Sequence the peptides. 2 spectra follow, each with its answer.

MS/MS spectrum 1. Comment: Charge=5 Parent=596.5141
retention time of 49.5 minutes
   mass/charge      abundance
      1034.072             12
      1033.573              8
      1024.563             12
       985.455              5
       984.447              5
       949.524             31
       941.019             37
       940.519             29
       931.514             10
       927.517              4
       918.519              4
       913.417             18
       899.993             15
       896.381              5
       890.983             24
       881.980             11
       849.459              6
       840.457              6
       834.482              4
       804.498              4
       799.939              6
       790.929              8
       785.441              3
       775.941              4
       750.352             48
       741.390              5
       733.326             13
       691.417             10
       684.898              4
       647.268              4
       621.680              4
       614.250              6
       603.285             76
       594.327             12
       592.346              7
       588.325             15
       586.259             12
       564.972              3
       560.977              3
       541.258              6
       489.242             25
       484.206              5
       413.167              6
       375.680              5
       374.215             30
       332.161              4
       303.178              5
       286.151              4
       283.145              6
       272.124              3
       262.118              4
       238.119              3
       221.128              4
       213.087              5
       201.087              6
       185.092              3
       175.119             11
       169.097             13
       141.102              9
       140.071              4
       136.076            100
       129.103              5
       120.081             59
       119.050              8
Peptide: ETAEAYLGKKVTHAVVTVPAYFNDAQR
P(correct): 0.90
Lower-ranked matches: -
Backbone bonds with an ion: 12 of 26
Fragment ions:
175.12  y1
303.18  y2
374.22  y3
489.24  y4
603.29  y5
750.35  y6
375.68  y6++
913.42  y7
984.45  y8
541.26  y9++
799.94  b15++
849.46  b16++
899.99  b17++
949.52  b18++
1033.57  b20++
286.15  y2-NH3
586.26  y5-NH3
733.33  y6-NH3
213.09  b2-H2O
413.17  b4-H2O
484.21  b5-H2O
647.27  b6-H2O
741.39  b14-H2O++
790.93  b15-H2O++
840.46  b16-H2O++
890.98  b17-H2O++
940.52  b18-H2O++
941.02  b18-NH3++
1024.56  b20-H2O++
141.10  int. PA-CO
169.10  int. PA
201.09  int. AE
262.12  int. FN
272.12  int. AEA
332.16  int. PAY
120.08  immonium F
136.08  immonium Y
985.46  y8 iso1
1034.07  b20++ iso1

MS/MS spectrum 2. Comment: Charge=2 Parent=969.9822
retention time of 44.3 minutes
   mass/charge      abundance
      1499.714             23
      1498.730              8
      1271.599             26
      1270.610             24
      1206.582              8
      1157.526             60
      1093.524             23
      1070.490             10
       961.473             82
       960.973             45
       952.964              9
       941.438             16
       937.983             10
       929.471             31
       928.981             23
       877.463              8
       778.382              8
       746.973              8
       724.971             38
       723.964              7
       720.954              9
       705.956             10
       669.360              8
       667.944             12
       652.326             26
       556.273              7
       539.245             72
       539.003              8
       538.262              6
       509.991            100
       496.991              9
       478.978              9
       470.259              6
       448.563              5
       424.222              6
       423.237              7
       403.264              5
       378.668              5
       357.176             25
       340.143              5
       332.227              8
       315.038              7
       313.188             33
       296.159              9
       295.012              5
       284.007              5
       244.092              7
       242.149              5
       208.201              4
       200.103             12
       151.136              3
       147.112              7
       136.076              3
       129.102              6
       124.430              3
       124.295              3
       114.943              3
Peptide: QALQDLLSEYM[Oxidation]NNAGKK
P(correct): 0.99
Lower-ranked matches: -
Backbone bonds with an ion: 12 of 16
Fragment ions:
147.11  y1
332.23  y3
403.26  y4
778.38  y7
941.44  y8
1070.49  y9
1157.53  y10
1270.61  y11
1498.73  y13
200.10  b2
313.19  b3
556.27  b5
669.36  b6
129.10  y1-H2O
1093.52  y10-CH4SO
296.16  b3-NH3
423.24  b4-H2O
424.22  b4-NH3
538.26  b5-H2O
539.25  b5-NH3
652.33  b6-NH3
937.98  parent-CH4SO++
960.97  parent-H2O++
961.47  parent-NH3++
242.15  int. LQ
244.09  int. QD
357.18  int. LQD
470.26  int. LQDL
136.08  immonium Y

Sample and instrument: Taxonomy: Homo sapiens. Proteolysis: trypsin. Fragmentation was done with HCD.